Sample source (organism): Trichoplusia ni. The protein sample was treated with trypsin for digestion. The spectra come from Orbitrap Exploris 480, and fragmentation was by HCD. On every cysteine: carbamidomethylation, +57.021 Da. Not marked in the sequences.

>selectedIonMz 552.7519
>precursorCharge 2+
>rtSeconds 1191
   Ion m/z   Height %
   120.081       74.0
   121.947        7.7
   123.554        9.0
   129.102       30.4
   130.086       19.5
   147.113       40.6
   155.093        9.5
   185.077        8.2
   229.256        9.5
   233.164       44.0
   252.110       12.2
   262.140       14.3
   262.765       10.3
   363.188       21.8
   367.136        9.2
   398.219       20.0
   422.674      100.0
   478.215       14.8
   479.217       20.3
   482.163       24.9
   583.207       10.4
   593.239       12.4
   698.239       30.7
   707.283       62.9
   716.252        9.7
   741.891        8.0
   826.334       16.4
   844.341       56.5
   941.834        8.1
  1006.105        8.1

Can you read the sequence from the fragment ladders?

Precursor m/z 552.7519 at 2+ works out to 1103.489 Da neutral mass.

Stepping through the y ions from the C-terminus, beginning from water plus a proton (19.018):
y1 147.113: +128.095 = K
y2 262.140: +115.027 = D
y3 363.188: +101.048 = T
y4 478.215: +115.027 = D
y5 593.239: +115.024 = D
y6 707.283: +114.044 = N
y7 844.341: +137.058 = H
Spacing between the final y ion and MH+: 260.16 = a gap consistent with F + L/I

Sequence with mass gaps: <gap 260.16>HNDDTDK.

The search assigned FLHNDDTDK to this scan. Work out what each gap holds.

260.16 = FL (calculated 260.152)
Total: 1103.488 Da calculated, 1103.489 Da from the precursor.

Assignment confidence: 0.99
Assigned peaks: imm(F) 120.081; y(1)-H2O 129.102; y(1)-NH3 130.086; y(1) 147.113; a(2) 233.164; internal HN 252.110; y(2) 262.140; y(3) 363.188; internal HND 367.136; b(3) 398.219; y(7)^2 422.674; y(4) 478.215; y(8)^2 479.217; internal HNDD 482.163; y(5) 593.239; y(6) 707.283; b(7)-NH3 826.334; y(7) 844.341